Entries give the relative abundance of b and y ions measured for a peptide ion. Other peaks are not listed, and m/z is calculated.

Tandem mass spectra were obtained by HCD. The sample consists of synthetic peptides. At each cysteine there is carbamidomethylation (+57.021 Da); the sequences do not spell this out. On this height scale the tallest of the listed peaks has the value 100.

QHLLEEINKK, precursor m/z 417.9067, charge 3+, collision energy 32
147.113   31 y1 | 195.129   3 y3(2+) | 251.671   18 y4(2+) | 266.125   29 b2 | 275.208   38 y2 | 311.171   2 b5(2+) | 316.192   3 y5(2+) | 379.209   48 b3 | 380.714   5 y6(2+) | 389.251   100 y3
437.256   8 y7(2+) | 492.293   12 b4 | 493.798   5 y8(2+) | 502.335   62 y4 | 553.304   5 b9(2+) | 562.327   5 y9(2+) | 621.336   9 b5 | 631.377   42 y5 | 750.378   5 b6 | 760.420   34 y6
873.504   11 y7

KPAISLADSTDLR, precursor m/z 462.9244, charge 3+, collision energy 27
175.119   7 y1 | 226.155   4 b2 | 249.158   2 b5(2+) | 252.642   3 y4(2+) | 288.203   52 y2 | 296.158   6 y5(2+) | 297.192   5 b3 | 305.700   3 b6(2+) | 341.218   4 b7(2+) | 353.672   2 y6(2+)
389.190   1 y7(2+) | 398.732   3 b8(2+) | 403.230   34 y3 | 410.276   14 b4 | 442.248   2 b9(2+) | 497.308   53 b5 | 504.278   33 y4 | 591.310   56 y5 | 610.392   100 b6 | 681.429   23 b7
706.337   77 y6 | 777.374   23 y7 | 796.456   15 b8 | 883.488   2 b9

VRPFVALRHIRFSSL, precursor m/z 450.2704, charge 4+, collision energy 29
110.071   5 immonium H | 132.102   30 y1 | 219.134   4 y2 | 256.177   6 b2 | 300.187   2 b5(2+) | 335.705   1 b6(2+) | 353.230   2 b3 | 359.554   1 b9(3+) | 400.572   1 y10(3+) | 449.282   5 b11(3+)
470.298   4 b8(2+) | 500.298   45 b4 | 508.293   5 y8(2+) | 514.968   2 y13(3+) | 527.316   24 b13(3+) | 538.827   2 b9(2+) | 556.327   100 b14(3+) | 564.835   18 y9(2+) | 567.002   9 y14(3+) | 599.366   9 b5
600.354   100 y10(2+) | 609.336   9 y5 | 649.888   17 y11(2+) | 670.404   2 b6 | 722.420   2 y6 | 723.422   4 y12(2+) | 859.478   2 y7

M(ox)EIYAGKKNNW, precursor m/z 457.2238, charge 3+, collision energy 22
205.097   15 y1 | 277.085   15 b2 | 373.701   15 y6(2+) | 390.169   15 b3 | 409.219   23 y7(2+) | 490.751   92 y8(2+) | 547.293   100 y9(2+) | 561.278   8 y4 | 583.287   15 b10(2+) | 611.814   46 y10(2+)

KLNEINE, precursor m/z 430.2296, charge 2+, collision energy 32
148.060   90 y1 | 242.186   13 b2 | 243.140   5 b4(2+) | 262.103   44 y2 | 356.229   23 b3 | 485.272   100 b4 | 598.356   32 b5